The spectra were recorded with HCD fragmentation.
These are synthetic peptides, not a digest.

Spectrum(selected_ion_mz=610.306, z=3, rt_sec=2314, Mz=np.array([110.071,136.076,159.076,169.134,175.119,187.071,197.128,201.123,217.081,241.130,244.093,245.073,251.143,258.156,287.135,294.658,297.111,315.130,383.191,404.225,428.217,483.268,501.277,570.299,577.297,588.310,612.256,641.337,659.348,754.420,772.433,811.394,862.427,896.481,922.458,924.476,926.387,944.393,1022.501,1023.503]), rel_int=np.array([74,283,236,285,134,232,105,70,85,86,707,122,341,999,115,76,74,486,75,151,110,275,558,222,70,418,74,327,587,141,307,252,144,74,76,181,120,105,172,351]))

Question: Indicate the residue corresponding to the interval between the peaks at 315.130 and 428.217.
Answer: The interval measures 113.087 and matches leucine or isoleucine (L/I), residue mass 113.084.

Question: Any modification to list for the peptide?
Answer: The answer is no.

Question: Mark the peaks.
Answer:
159.076: a2
175.119: y1
187.071: b2
201.123: SL internal
244.093: b3
251.143: y5^2
258.156: y2-H2O
287.135: a4
294.658: y6^2
315.130: b4
404.225: y4
428.217: b5
483.268: y5-H2O
501.277: y5
570.299: y6-H2O
588.310: y6
641.337: y7-H2O
659.348: y7
754.420: y8-H2O
772.433: y8
926.387: b11-H2O
944.393: b11

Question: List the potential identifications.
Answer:
#1 DAGALGGAEDSLLASPAGTR (99%)

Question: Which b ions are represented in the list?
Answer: b2, b3, b4, b5 and b11.

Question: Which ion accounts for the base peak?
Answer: The signal at m/z 258.156 is annotated y2-H2O: the last 2 residues (TR), charge 1+ after loss of water.

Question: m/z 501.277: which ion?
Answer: The annotation at m/z 501.277 is y5, which stands for the last 5 residues (PAGTR), charge 1+.

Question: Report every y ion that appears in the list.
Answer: y1, y4, y5, y6, y7 and y8.